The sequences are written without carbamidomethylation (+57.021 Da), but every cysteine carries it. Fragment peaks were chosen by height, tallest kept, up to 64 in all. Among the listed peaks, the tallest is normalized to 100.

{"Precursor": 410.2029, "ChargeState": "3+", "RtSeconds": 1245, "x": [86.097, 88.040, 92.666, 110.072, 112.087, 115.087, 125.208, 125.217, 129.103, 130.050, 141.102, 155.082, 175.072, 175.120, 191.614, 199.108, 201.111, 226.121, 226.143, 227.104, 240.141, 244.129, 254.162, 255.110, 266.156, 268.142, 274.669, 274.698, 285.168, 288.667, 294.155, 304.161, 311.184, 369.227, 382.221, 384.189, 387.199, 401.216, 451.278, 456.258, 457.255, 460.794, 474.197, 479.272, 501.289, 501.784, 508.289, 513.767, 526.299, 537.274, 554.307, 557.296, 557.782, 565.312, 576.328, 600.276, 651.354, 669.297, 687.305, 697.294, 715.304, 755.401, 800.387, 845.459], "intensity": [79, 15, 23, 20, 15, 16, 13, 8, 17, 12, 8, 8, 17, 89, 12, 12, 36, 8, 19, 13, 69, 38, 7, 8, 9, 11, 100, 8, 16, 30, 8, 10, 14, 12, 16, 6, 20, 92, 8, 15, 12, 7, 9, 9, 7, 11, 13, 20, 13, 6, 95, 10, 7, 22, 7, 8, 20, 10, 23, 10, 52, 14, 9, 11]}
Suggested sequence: DSN(+0.98)RPSGIPER
Confidence in the match: 99%
PTMs: deamidation on N3; Share of listed intensity explained: 38%; Bonds covered: 8 of 10; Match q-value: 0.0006; Stretches of unproven order: P5-G7
Peak annotations: L/I immonium at 86.097, a1 at 88.040, R-NH3 immonium at 112.087, a2 at 175.072, y1 at 175.120, y3++ at 201.111, y2 at 304.161, y3-NH3 at 384.189, y3 at 401.216, y8++ at 456.258, b4 at 474.197, y9++ at 513.767, y10++ at 557.296, a7 at 687.305, b7-H2O at 697.294, b7 at 715.304, y7 at 755.401

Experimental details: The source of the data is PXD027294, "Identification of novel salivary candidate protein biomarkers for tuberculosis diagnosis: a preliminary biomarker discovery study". Material from Homo sapiens was analysed. Proteolysis was carried out with trypsin. The peptide ions were fragmented by HCD; the mass spectrometer was Q Exactive.